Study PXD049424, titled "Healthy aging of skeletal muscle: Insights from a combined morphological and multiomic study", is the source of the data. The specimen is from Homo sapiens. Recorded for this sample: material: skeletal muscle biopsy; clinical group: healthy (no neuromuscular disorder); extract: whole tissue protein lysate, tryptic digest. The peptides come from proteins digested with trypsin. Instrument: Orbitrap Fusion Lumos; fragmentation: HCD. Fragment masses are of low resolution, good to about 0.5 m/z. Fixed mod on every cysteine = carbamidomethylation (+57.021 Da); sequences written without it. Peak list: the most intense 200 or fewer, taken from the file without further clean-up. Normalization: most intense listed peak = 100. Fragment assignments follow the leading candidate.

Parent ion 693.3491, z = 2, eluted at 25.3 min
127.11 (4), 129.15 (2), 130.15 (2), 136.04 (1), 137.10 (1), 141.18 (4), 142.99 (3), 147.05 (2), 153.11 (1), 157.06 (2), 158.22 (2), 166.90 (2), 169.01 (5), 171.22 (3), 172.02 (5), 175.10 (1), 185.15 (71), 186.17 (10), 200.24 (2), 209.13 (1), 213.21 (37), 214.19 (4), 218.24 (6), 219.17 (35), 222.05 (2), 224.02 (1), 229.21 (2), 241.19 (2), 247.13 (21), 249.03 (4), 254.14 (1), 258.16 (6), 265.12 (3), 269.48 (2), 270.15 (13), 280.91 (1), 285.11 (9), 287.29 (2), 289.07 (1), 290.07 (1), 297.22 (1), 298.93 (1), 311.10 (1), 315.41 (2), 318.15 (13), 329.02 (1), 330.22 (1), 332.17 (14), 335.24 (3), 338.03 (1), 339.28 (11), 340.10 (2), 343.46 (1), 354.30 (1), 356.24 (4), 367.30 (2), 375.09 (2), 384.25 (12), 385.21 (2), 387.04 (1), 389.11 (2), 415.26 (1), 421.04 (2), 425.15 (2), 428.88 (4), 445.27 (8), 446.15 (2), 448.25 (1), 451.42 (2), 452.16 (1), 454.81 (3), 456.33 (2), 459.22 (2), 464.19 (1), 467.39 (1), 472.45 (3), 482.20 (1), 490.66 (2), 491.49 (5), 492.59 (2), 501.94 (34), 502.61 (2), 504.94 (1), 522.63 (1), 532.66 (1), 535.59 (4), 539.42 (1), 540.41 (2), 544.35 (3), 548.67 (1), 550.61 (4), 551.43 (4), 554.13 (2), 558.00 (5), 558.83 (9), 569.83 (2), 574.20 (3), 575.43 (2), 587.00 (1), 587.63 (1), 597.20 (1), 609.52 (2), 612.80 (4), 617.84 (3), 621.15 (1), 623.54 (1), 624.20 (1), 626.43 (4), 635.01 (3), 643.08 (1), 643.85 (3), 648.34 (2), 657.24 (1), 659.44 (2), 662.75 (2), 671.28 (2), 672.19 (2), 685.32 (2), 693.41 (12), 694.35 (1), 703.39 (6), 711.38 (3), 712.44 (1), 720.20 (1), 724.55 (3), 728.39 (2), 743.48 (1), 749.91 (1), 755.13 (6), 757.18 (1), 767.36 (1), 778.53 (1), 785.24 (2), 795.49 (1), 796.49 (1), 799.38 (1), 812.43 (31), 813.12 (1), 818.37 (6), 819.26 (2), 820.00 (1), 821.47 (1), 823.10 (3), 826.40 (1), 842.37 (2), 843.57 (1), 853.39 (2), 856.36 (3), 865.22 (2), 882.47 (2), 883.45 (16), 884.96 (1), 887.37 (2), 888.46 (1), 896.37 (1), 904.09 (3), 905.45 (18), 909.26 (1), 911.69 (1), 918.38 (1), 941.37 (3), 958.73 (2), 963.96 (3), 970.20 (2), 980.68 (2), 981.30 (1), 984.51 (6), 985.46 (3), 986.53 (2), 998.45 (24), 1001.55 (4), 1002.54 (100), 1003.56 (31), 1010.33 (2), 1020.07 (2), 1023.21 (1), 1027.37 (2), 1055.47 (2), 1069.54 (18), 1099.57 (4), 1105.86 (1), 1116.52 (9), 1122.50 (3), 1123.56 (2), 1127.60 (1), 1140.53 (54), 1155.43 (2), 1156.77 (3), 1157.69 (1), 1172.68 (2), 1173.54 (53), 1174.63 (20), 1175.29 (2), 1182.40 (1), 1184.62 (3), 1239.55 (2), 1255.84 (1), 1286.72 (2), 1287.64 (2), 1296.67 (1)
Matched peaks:
m/z 147.05: y1 +K
m/z 218.24: y2 +A
m/z 332.17: y3 +N
m/z 445.27: y4 +L
m/z 703.39: y6 +EE
m/z 818.37: y7 +N(deam)
m/z 905.45: y8 +S
m/z 1002.54: y9 +P
m/z 501.94: y9^2
m/z 1116.52: y10 +N
m/z 558.83: y10^2
m/z 1173.54: y11 +G
m/z 1286.72: y12 +L
m/z 643.85: y12^2
m/z 213.21: b2 +VL
m/z 270.15: b3 +G
m/z 384.25: b4 +N
m/z 812.43: b8
m/z 941.37: b9 +E
m/z 1239.55: b12 +LNA
m/z 130.15: y1-NH3
m/z 887.37: y8-H2O
m/z 984.51: y9-H2O
m/z 1099.57: y10-NH3
m/z 185.15: a2
m/z 356.24: a4
m/z 1140.53: a11
m/z 385.21: b4 M+1
m/z 446.15: y4 M+1
m/z 819.26: y7 M+1
m/z 1003.56: y9 M+1
m/z 1174.63: y11 M+1
m/z 1287.64: y12 M+1
Proposed sequence: VLGNPSN(deam)EELNAK (firm)
Formula: C58H96N16O23
Mass error: +0.2 ppm
Share of listed intensity explained: 54%
Cleavages seen: 12 of 12
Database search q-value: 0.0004
Protein's organism: Homo sapiens
Neutral mass: 1384.684 Da
Order not shown by the fragments: none